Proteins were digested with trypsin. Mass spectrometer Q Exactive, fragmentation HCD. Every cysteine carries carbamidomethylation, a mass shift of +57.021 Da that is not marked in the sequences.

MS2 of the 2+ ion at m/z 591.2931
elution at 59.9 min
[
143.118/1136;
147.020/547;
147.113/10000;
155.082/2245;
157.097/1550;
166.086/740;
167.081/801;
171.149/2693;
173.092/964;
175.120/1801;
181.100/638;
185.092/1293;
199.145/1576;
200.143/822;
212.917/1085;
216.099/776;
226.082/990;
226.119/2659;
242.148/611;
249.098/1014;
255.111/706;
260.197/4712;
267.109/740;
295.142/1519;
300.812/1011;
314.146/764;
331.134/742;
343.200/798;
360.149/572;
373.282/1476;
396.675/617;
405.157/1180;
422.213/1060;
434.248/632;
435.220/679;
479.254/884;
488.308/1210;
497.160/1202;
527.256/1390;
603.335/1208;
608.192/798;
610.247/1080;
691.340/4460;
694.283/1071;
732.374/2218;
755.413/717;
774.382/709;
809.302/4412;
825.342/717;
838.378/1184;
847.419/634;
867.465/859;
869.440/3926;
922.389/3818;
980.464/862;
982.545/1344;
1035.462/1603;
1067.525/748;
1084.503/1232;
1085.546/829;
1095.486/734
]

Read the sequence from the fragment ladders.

The precursor appears at m/z 591.2931 with charge 2+; its neutral mass is 1180.572 Da.

y ladder from the C-terminus, baseline water + proton = 19.018:
y1 147.113: +128.095 = K
y2 260.197: +113.084 = L/I
y3 373.282: +113.085 = L/I
y4 488.308: +115.026 = D
y5 603.335: +115.027 = D
y6 732.374: +129.039 = E
y7 869.440: +137.066 = H
Delta mass, final y ion to intact peptide (MH+): 312.14 = residues not identified by this step

From the N-terminus, the b series, with one proton (1.007) as its origin:
b2 185.092: +184.085 = a gap (could be P + S, in either order)
b 694.283: +509.191 = residues not identified by this step
b 809.302: +115.019 = D
b 922.389: +113.087 = L/I
b 1035.462: +113.073 = L/I
MH+ - H2O - last b ion: 128.11 = K

b 185.092 plus y 869.440 differs from the neutral mass plus two protons by 128.05 = Q

Combined: (184.085 Da)QHEDDLLK. These steps give only the mass of each gap. L = Leu or Ile.

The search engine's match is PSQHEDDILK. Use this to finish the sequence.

The gap of 184.085 is PS, calculated 184.085.
Peptide mass: 1180.572 Da (calculated).

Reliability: 0.99
Ion assignments:
147.113 → y1
157.097 → a2
167.081 → b2-H2O
185.092 → b2
216.099 → int SQ
249.098 → int HE-H2O
260.197 → y2
267.109 → int HE
295.142 → b3-H2O
373.282 → y3
405.157 → b7++
435.220 → y7++
488.308 → y4
497.160 → int HEDD
603.335 → y5
694.283 → b6
732.374 → y6
809.302 → b7
869.440 → y7
922.389 → b8
980.464 → y8-NH3
1035.462 → b9